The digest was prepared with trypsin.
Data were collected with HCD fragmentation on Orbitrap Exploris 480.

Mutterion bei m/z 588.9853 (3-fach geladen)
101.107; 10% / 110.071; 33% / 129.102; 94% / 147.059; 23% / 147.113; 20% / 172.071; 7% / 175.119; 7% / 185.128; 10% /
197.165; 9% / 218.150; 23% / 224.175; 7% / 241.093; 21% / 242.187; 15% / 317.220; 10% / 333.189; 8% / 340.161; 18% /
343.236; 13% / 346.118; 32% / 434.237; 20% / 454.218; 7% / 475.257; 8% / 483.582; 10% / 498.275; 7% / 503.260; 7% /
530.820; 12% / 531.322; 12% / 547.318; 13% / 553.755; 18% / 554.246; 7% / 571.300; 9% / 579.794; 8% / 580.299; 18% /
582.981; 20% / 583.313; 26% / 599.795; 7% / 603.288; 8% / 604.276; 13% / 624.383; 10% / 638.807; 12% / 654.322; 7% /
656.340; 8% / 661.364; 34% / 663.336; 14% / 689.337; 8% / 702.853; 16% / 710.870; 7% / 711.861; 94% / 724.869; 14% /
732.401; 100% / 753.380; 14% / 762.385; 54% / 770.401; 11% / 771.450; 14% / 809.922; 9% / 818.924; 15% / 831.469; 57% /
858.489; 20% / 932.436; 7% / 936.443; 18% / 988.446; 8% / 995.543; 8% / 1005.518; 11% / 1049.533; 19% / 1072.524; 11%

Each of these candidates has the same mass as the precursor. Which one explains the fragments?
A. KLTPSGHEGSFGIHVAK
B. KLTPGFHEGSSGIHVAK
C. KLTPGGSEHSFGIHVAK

The peptide is KLTPGGSEHSFGIHVAK (C).

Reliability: 99%
Matched peaks: 711.861 y14(2+) | 129.102 y1-H2O | 762.385 y15(2+) | 110.071 imm H | 583.313 prec-NH3(3+) | 218.150 y2 | 582.981 prec-H2O(3+) | 147.113 y1 | 858.489 y8 | 702.853 y14-H2O(2+) | 242.187 b2 | 818.924 y16(2+) | 724.869 b14(2+) | 771.450 y7 | 753.380 b8-NH3 | 663.336 y13(2+) | 343.236 b3 | 770.401 b8 | 317.220 y3 | 624.383 y6 | 101.107 a1 | 809.922 b16(2+) | 995.543 y9 | 656.340 b13(2+) | 498.275 y9(2+) | 654.322 y13-H2O(2+) | 224.175 b2-H2O | 599.795 b12(2+)